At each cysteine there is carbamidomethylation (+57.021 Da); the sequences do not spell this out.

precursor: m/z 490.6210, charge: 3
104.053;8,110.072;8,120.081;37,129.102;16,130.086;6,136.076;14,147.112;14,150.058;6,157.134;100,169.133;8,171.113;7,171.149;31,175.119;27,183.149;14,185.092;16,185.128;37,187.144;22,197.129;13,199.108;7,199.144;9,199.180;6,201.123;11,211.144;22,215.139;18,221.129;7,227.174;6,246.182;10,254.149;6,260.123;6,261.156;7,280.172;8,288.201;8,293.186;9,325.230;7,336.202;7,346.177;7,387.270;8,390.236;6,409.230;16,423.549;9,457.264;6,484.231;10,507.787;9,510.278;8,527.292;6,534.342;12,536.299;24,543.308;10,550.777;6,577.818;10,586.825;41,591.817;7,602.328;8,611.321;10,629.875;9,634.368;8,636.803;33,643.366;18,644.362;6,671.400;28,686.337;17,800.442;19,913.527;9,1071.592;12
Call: AILTGTLEHFVIR
P(correct): 0.99
Other candidates: none
Chemical formula: C68H112N18O18 | Monoisotopic mass: 1468.8402 Da | Explained intensity: 56% | Backbone bonds with an ion: 11 of 12 | Source protein: Vitellogenin (PSYICH_LOCUS4678, A0A9P0GB72) | Residues: 258-270 | Observed mass: 1468.841 Da | Order not shown by the fragments: A1-I2
Assignments: H immonium (110.072), F immonium (120.081), a2 (157.134), y1 (175.119), b2 (185.128), int(LT-CO) (187.144), int(LT-H2O) (197.129), int(IL-CO) (199.180), int(LT) (215.139), int(IL) (227.174), int(TGT) (260.123), y2 (288.201), y5²⁺ (336.202), y3 (387.270), y7²⁺ (457.264), y8²⁺ (507.787), y9-H2O²⁺ (527.292), y4 (534.342), y9²⁺ (536.299), y10-H2O²⁺ (577.818), y10²⁺ (586.825), y11-H2O²⁺ (634.368), y11²⁺ (643.366), y5 (671.400), y6 (800.442), y7 (913.527), y9 (1071.592)

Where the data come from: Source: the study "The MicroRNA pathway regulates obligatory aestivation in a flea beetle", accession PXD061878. This one is from Psylliodes chrysocephalus. Experimental condition: material: whole body, adult females (pool of 4). Peptides were produced with trypsin as the protease. Instrument: Q Exactive, HCD.